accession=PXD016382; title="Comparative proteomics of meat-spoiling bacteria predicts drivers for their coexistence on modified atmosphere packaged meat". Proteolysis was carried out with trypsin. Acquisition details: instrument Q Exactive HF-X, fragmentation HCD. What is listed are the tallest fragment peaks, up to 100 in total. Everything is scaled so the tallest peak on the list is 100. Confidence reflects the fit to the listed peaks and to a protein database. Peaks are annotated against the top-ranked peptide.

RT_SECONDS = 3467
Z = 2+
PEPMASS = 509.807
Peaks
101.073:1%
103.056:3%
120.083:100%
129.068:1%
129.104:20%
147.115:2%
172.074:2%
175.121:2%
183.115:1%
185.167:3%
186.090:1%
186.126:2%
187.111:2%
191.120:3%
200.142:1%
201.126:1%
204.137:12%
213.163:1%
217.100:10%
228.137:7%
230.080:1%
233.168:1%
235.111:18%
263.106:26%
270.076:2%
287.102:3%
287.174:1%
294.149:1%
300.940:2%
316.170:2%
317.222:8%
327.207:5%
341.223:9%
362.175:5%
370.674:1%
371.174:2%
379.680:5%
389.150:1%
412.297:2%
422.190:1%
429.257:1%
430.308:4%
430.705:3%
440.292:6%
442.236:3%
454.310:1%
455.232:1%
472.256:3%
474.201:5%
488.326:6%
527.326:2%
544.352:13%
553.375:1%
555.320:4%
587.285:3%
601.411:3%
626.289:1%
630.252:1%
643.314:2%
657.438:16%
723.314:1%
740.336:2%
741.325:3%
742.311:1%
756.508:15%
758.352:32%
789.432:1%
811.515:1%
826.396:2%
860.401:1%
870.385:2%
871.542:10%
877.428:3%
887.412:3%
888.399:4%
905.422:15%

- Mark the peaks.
  147.115 -> y1 +K | 204.137 -> y2 +G | 317.222 -> y3 +I | 430.308 -> y4 +L | 544.352 -> y5 +N | 657.438 -> y6 +I | 756.508 -> y7 +V | 871.542 -> y8 +D | 263.106 -> b2 +FD | 362.175 -> b3 +V | 129.104 -> y1-H2O | 186.126 -> y2-H2O | 187.111 -> y2-NH3 | 412.297 -> y4-H2O | 527.326 -> y5-NH3 | 235.111 -> a2 | 185.167 -> internal VI-CO | 200.142 -> internal IN-CO | 213.163 -> internal VI | 228.137 -> internal IN | 327.207 -> internal VIN | 341.223 -> internal INL | 440.292 -> internal VINL | 442.236 -> internal DVIN | 454.310 -> internal INLI | 120.083 -> F immonium

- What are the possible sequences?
  FDVINLIGK (0.99)

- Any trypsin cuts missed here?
  It has none.

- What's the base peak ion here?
  Peak at m/z 120.083, assigned F immonium: the immonium ion of phenylalanine.

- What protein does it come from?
  Alpha,alpha-phosphotrehalase (treC, A0AAW9K4P6, Carnobacterium maltaromaticum), residues 196 to 204.

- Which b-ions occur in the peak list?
  b2 and b3.